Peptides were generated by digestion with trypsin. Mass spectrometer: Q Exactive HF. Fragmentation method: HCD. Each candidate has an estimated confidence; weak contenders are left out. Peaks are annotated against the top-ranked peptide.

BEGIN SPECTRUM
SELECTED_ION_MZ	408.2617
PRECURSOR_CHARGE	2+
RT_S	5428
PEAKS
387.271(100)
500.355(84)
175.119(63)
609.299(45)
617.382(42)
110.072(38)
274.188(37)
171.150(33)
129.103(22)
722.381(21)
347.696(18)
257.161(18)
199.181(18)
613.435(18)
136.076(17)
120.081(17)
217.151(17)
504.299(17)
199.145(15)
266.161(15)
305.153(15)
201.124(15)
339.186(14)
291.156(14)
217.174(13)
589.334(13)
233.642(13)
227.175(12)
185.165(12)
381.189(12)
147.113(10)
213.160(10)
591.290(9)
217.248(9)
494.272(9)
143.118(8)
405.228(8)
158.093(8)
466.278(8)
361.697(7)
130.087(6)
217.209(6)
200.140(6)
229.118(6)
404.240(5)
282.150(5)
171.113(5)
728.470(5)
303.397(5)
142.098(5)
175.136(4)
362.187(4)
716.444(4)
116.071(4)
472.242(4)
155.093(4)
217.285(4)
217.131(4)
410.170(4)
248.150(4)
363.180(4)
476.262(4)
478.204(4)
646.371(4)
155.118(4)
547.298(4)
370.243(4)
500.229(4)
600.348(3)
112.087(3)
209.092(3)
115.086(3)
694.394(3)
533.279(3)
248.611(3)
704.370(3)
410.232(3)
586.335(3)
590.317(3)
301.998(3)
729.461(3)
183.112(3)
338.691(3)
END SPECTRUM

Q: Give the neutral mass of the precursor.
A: Evaluating 2 × (m/z − 1.00728) gives 814.509 Da.

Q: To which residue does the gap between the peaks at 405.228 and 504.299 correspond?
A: The spacing comes out at 99.071. That corresponds to valine (V), residue mass 99.068.

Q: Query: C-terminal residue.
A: Arginine [R].

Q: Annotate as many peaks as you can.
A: 175.119 [y1 +R], 405.228 [y3 +VM], 504.299 [y4 +V], 617.382 [y5 +I], 716.444 [y6 +V], 199.145 [b2 +VV], 158.093 [y1-NH3], 171.150 [a2], 112.087 [immonium R-NH3]

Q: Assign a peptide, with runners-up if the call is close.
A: VVIVVMR (95%)
Likely co-fragmented peptide: HKDIDILIVR [z=3] - 266.161 [b2], 274.188 [y2], 381.189 [b3], 387.271 [y3], 494.272 [b4], 500.355 [y4], 609.299 [b5], 722.381 [b6], 728.470 [y6]